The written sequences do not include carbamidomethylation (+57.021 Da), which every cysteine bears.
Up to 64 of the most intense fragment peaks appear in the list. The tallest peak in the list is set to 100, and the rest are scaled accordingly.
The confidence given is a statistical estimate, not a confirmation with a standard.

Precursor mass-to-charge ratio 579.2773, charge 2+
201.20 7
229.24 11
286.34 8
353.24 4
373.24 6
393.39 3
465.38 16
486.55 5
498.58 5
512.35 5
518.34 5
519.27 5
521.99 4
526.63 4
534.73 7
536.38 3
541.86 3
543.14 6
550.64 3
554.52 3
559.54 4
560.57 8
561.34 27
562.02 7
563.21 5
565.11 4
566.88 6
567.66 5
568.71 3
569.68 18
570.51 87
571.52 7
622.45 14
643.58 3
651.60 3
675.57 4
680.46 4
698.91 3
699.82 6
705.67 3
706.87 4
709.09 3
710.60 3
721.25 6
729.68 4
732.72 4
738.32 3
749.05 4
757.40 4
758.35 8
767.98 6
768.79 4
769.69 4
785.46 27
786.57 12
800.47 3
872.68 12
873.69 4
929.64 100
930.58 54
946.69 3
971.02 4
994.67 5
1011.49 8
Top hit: DLGSYDNFVK, probability 0.99
Monoisotopic mass: 1156.5401 Da
Error: -0.0 ppm
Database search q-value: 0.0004
Matched peaks:
201.20 7 a2
229.24 11 b2
286.34 8 b3
353.24 4 none
373.24 6 b4
393.39 3 y3
465.38 16 y8^2+
486.55 5 none
498.58 5 none
512.35 5 none
518.34 5 b5-18
519.27 5 none
521.99 4 none
526.63 4 none
534.73 7 none
536.38 3 b5
541.86 3 none
543.14 6 none
550.64 3 none
554.52 3 none
559.54 4 none
560.57 8 none
561.34 27 none
562.02 7 none
563.21 5 none
565.11 4 none
566.88 6 none
567.66 5 none
568.71 3 none
569.68 18 none
570.51 87 precursor-18^2+
571.52 7 none
622.45 14 y5
643.58 3 none
651.60 3 none
675.57 4 none
680.46 4 none
698.91 3 none
699.82 6 none
705.67 3 none
706.87 4 none
709.09 3 none
710.60 3 none
721.25 6 none
729.68 4 none
732.72 4 none
738.32 3 none
749.05 4 none
757.40 4 none
758.35 8 none
767.98 6 none
768.79 4 none
769.69 4 none
785.46 27 y6
786.57 12 y6 isotope
800.47 3 none
872.68 12 y7
873.69 4 y7 isotope
929.64 100 y8
930.58 54 y8 isotope
946.69 3 none
971.02 4 none
994.67 5 none
1011.49 8 b9

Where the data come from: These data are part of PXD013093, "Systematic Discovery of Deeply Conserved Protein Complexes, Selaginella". Organism: Selaginella moellendorffii. The sample: run type: fraction series; material: green tissue; extract: native protein extract, size exclusion chromatography; fraction: SEC fraction 33. Digestion protease: trypsin. Tandem mass spectra were obtained on Orbitrap Fusion Lumos. Fragment tolerance: 0.5 m/z.